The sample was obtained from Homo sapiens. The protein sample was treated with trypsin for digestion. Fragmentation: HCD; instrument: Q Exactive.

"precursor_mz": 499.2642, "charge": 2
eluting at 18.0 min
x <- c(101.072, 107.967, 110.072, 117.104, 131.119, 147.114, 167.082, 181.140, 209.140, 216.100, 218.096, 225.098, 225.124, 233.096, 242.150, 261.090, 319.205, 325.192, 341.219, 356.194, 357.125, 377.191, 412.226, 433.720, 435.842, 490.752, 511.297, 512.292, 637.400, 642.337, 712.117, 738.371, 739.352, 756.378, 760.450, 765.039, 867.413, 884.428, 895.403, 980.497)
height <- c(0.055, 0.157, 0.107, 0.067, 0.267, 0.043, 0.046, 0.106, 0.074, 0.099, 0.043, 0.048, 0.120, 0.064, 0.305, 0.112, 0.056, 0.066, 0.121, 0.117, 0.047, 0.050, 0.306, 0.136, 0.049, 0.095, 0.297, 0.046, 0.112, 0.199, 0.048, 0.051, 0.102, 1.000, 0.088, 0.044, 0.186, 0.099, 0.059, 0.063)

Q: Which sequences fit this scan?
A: IQNMVSSGR[Label:13C(6)]
Certainty: high

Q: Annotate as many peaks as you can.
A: 756.378 [y7], 412.226 [y4], 242.150 [b2], 511.297 [y5], 642.337 [y6], 867.413 [y8-NH3], 433.720 [y8-H2O++], 225.124 [b2-NH3], 356.194 [b3], 181.140 [y1], 739.352 [y7-NH3], 884.428 [y8], 490.752 [parent-NH3++], 325.192 [y3], 101.072 [immonium Q], 738.371 [y7-H2O]

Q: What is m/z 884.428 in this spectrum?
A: Assignment for m/z 884.428: y8, i.e. the last 8 residues (QNMVSSGR), charge 1+.

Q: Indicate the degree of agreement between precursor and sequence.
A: Theoretical m/z = 499.2632, thus error = +2.1 ppm.

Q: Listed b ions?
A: b2 and b3.